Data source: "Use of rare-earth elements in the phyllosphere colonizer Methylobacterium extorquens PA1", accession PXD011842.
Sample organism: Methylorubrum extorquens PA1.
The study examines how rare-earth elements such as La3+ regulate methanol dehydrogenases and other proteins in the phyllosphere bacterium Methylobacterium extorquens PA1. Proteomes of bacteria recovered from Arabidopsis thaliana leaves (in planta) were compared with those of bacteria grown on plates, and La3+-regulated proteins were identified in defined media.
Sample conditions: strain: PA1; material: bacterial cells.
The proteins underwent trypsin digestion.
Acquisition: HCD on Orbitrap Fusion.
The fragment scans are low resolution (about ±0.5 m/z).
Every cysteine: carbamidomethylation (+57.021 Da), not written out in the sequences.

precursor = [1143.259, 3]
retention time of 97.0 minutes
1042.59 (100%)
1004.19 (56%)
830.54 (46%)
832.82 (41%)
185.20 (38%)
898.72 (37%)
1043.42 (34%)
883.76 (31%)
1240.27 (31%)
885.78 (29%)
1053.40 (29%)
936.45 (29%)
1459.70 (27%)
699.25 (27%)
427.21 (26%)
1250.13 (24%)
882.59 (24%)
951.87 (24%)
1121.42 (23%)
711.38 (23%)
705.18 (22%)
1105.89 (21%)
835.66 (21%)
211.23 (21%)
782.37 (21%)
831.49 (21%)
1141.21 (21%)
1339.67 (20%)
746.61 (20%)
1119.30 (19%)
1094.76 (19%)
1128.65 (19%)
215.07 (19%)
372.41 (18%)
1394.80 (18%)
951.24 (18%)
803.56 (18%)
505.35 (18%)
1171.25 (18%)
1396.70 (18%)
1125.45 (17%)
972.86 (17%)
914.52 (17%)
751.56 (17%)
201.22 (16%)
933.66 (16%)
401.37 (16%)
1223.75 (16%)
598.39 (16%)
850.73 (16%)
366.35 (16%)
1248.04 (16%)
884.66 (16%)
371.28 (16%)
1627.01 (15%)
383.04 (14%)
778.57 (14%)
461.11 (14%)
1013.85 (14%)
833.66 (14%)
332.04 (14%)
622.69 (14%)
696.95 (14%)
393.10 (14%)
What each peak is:
1042.59: y10
830.54: y8
1043.42: y10 M+1
883.76: y18 2+
1459.70: b14-H2O
1339.67: y13
1396.70: y14
972.86: b19 2+
914.52: b9
201.22: b2
Peptide: SILTLAISDVPHDDPSVIASGPTVPDPSTLADAR
Confidence: very likely
Modifications: none
Theoretical neutral mass: 3426.7518 Da
Intensity explained: 22%
Species: Methylorubrum extorquens
Neutral mass: 3426.755 Da
Order taken from the database: S1-I2, L3-D9, V10-S16, V17-A19, P22-V24, P25-D26, P27-R34